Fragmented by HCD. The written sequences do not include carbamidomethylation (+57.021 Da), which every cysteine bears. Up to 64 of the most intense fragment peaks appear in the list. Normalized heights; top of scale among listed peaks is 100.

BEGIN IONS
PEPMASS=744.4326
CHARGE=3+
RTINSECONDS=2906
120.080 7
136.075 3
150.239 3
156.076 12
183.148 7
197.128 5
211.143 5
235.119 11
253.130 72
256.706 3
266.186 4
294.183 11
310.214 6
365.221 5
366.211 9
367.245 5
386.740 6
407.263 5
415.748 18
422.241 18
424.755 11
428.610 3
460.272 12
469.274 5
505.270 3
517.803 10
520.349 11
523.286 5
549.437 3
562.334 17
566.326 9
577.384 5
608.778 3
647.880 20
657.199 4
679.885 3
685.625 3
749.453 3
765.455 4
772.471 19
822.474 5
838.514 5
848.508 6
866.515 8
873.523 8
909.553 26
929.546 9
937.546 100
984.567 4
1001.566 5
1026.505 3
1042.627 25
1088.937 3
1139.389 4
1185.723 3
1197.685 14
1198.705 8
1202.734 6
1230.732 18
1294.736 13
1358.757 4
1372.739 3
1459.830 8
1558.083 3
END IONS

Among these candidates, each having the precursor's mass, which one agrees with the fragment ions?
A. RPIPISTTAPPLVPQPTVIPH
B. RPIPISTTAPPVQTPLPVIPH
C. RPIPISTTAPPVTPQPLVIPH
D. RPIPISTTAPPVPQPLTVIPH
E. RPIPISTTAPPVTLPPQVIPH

Answer: B
Matched b and y ions: 14 for A, 23 for B, 16 for C, 16 for D and 16 for E.

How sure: firm, 99%
Ions assigned:
y1: 156.08
y2: 253.13
y3: 366.21
y5: 562.33
y7: 772.47
y7++: 386.74
y8: 873.52
y9: 1001.57
y11: 1197.69
y12: 1294.74
y12++: 647.88
b3: 367.25
b5: 577.38
b7: 765.46
b8: 866.52
b9: 937.55
b9++: 469.27
b10++: 517.80
b11++: 566.33
b12: 1230.73
b13: 1358.76
b13++: 679.89
b14: 1459.83
y2-H2O: 235.12
y9-NH3: 984.57
b8-H2O: 848.51
b8-H2O++: 424.76
b9-H2O++: 460.27
a8: 838.51
a9: 909.55
internal-PI-CO: 183.15
internal-PV: 197.13
internal-PI: 211.14
internal-PPV: 294.18
internal-LPV: 310.21
internal-APPV: 365.22
internal-PLPV: 407.26
internal-PPVQ: 422.24
internal-PLPVI: 520.35
internal-PPVQT: 523.29